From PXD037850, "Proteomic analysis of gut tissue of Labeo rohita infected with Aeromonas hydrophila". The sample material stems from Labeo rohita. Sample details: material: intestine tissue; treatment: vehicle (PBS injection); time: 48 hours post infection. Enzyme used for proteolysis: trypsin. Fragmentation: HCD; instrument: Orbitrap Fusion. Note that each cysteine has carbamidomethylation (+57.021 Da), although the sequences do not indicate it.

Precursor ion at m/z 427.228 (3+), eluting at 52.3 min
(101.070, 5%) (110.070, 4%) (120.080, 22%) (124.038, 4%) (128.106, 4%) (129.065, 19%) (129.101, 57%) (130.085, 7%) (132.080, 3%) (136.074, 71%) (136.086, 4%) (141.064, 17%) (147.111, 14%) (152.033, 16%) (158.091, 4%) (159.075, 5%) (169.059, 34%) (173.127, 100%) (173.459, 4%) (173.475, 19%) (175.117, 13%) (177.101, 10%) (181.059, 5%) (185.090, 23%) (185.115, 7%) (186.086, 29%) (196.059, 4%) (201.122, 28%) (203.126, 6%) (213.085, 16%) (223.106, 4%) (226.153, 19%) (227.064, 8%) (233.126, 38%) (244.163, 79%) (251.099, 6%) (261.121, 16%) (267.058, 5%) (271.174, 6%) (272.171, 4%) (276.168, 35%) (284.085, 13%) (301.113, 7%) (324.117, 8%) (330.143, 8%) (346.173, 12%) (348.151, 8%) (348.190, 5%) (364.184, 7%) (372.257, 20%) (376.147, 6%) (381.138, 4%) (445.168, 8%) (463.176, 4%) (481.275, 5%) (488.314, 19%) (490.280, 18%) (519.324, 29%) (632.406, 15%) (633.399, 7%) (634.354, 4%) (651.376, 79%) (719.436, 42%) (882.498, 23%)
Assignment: GQDPYSIFKPK
Reliability: confident, 99%
Cleavages seen: 9 of 10
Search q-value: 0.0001
Peak annotations: y2 244.163; imm. Y 136.074; y1-H2O 129.101; y6 719.436; b2-NH3 169.059; y4 519.324; b2 186.086; y7 882.498; imm. F 120.080; y3 372.257; y2-H2O 226.153; y8^2 490.280; y5 632.406; y1 147.111; b3-NH3 284.085; internal YSI-H2O 346.173; internal PYS 348.151; internal PYS-H2O 330.143; b3 301.113; y1-NH3 130.085; internal YSI 364.184; internal DPY 376.147; y8-H2O^2 481.275; internal SIF 348.190; imm. Q 101.070; a2 158.091; b4-NH3 381.138; internal DPYS 463.176